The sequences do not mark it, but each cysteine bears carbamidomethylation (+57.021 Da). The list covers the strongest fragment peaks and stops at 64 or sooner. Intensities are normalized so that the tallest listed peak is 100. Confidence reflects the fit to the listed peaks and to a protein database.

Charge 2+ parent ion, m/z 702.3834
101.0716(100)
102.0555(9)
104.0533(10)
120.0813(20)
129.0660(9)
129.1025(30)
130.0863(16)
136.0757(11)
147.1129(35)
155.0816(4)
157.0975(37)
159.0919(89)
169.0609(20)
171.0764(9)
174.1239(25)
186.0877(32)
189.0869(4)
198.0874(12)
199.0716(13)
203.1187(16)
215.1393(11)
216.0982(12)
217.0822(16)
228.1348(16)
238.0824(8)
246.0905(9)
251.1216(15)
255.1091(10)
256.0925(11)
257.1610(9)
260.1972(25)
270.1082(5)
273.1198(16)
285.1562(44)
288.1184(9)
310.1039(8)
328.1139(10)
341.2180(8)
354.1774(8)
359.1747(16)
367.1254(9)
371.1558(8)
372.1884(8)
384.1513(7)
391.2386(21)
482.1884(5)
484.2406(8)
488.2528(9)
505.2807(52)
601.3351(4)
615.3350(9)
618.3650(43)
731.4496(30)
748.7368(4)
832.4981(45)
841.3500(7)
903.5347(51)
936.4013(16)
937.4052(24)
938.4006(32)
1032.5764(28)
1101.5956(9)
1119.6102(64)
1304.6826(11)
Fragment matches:
mz,ion
147.1129,y1 +K
260.1972,y2 +L
391.2386,y3 +M
505.2807,y4 +N
618.3650,y5 +L
731.4496,y6 +L
832.4981,y7 +T
903.5347,y8 +A
1032.5764,y9 +E
1119.6102,y10 +S
1304.6826,y12 +GQ
157.0975,b2 +VG
285.1562,b3 +Q
372.1884,b4 +S
130.0863,y1-NH3
488.2528,y4-NH3
601.3351,y5-NH3
1101.5956,y10-H2O
615.3350,y11-H2O++
354.1774,b4-H2O
129.1025,a2
257.1610,a3
186.0877,int(GQ)
189.0869,int(SE-CO)
198.0874,int(QS-H2O)
199.0716,int(SE-H2O)
215.1393,int(TL)
216.0982,int(QS)
217.0822,int(SE)
228.1348,int(LN)
246.0905,int(NM)
255.1091,int(GQS-H2O)
270.1082,int(SEA-H2O)
273.1198,int(GQS)
288.1184,int(SEA)
341.2180,int(LLN)
359.1747,int(LNM)
101.0716,immonium Q
102.0555,immonium E
104.0533,immonium M
Sequence: VGQSEATLLNMLK
Estimated probability: 0.99
Alternatives: nothing close
Molecular formula: C60H106N16O20S
Backbone bonds with an ion: 12 of 12
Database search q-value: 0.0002
Order not fixed by the main ion series: none

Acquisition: The sample analysed here came from Macrostomum lignano. The sample: strain: DV1; material: tail tissue; extract: deglycosylated. Enzymatic digestion was performed using trypsin. Instrument: Q Exactive, HCD.